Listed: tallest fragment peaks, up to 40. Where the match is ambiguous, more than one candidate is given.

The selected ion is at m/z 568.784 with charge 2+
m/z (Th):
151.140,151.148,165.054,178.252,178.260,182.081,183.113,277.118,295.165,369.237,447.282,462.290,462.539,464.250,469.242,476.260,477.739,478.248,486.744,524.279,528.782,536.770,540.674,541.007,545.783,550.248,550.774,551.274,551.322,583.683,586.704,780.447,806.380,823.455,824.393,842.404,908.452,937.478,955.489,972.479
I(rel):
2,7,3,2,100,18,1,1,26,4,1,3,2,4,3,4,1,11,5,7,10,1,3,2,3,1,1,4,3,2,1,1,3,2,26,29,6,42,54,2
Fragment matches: 182.081 [y1 +Y] | 295.165 [y2 +L] | 908.452 [y7] | 842.404 [b7] | 955.489 [b8 +L] | 478.248 [b8++] | 824.393 [b7-H2O] | 937.478 [b8-H2O] | 469.242 [b8-H2O++] | 277.118 [internal FE]
Match: EVFEHTVLY
Reliability: fairly confident
Chemical formula: C54H77N11O16 | Calculated monoisotopic mass: 1135.5550 Da | Intensity explained: 53% | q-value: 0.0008 | From protein: tRNA-specific adenosine deaminase 2 (ADAT2, Q7Z6V5) | Location: 93-101 | Taxon: Homo sapiens | Measured neutral mass: 1135.553 Da | Order not shown by the fragments: E1-V2, F3-V7

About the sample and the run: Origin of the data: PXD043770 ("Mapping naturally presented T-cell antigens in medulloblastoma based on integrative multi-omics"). The sample material stems from Homo sapiens. Experimental condition: material: brain tumor tissue; clinical group: medulloblastoma; extract: HLA class I immunoprecipitation (W6/32). Measurement was carried out with no protease digestion. Acquisition details: instrument Orbitrap Fusion Lumos, fragmentation CID.